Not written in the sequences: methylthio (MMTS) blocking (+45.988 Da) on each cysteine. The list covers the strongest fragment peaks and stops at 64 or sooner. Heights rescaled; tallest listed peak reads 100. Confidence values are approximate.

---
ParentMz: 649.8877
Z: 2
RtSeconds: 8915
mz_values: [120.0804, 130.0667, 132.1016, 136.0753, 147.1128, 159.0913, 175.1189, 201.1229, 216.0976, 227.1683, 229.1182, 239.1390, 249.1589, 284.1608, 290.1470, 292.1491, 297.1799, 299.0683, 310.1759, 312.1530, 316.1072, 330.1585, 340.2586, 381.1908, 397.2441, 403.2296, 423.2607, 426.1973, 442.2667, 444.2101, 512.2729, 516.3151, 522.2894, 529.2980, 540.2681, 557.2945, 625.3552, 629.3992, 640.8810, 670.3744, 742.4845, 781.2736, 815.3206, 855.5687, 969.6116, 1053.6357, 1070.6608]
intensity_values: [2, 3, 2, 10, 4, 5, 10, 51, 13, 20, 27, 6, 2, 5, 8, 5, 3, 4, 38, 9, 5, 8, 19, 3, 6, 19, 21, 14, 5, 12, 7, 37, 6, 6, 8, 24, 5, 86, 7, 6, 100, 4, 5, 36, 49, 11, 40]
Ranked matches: {"DLTNLILLLDR": "very strong"}
Calculated monoisotopic mass: 1297.7606 Da | Intensity explained: 77% | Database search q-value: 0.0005 | Precursor neutral mass: 1297.761 Da | Order not shown by the fragments: D1-L2
Annotated peaks: 742.48 is y6 | 629.40 is y5 | 201.12 is a2 | 969.61 is y8 | 1070.66 is y9 | 516.32 is y4 | 855.57 is y7 | 229.12 is b2 | 557.29 is b5 | 403.23 is y3 | 340.26 is LIL internal | 426.20 is b4-H2O | 216.10 is TN internal | 444.21 is b4 | 1053.64 is y9-NH3 | 175.12 is y1 | 312.15 is b3-H2O | 290.15 is y2 | 540.27 is b5-NH3 | 640.88 is precursor-H2O++ | 529.30 is a5 | 670.37 is b6 | 442.27 is LTNL internal

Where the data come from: Digestion was done with trypsin. The mass spectrometer was LTQ Orbitrap Elite.